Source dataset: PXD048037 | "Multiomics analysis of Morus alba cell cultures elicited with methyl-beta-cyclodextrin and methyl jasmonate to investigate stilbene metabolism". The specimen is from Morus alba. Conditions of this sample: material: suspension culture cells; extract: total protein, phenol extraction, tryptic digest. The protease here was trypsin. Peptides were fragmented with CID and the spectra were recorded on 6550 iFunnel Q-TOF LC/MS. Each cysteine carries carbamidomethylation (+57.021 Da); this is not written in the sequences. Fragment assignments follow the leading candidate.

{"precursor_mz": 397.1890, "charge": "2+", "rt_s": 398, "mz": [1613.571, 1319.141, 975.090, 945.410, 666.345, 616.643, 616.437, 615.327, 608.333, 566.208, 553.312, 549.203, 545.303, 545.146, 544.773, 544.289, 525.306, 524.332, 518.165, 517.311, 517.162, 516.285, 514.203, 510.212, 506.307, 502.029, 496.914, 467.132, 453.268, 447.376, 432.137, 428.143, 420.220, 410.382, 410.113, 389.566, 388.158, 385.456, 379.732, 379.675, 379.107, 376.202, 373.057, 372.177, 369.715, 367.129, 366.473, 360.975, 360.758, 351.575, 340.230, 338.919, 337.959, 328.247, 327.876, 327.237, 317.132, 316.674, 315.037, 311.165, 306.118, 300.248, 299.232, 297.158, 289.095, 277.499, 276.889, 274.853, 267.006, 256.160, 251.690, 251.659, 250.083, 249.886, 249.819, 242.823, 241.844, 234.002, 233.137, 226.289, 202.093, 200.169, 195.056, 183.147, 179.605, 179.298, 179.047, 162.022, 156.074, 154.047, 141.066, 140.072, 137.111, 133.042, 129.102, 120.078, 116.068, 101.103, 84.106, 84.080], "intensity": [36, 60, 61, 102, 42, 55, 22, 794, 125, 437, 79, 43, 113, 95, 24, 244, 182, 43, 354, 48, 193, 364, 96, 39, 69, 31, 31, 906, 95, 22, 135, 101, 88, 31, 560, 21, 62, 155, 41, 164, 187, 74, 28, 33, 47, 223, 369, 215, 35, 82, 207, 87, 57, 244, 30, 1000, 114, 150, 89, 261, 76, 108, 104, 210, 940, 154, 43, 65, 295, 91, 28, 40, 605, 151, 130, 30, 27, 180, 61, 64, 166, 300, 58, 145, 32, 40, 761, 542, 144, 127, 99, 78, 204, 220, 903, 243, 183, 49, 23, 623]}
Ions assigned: 179.047 -> y1, 250.083 -> y2, 410.113 -> y3, 467.132 -> y4, 566.208 -> y5, 327.237 -> b3, 544.289 -> b5, 615.327 -> b6, 289.095 -> internal GCA, 84.080 -> imm K-NH3, 133.042 -> imm C(cam)
Plausible peptides: {"KVVGCAC": "95%"}
Mods: only the fixed ones; Elemental formula: C31H56N10O10S2; Theoretical neutral mass: 792.3622 Da; Mass error: +1.5 ppm; Matched intensity: 39%; Bond coverage: 5 of 6; Protein: 40S ribosomal protein S12 (L484_013506, W9R0I8); Protein positions: 112-118; Neutral mass: 792.363 Da; Residues whose order the peaks leave open: K1-V2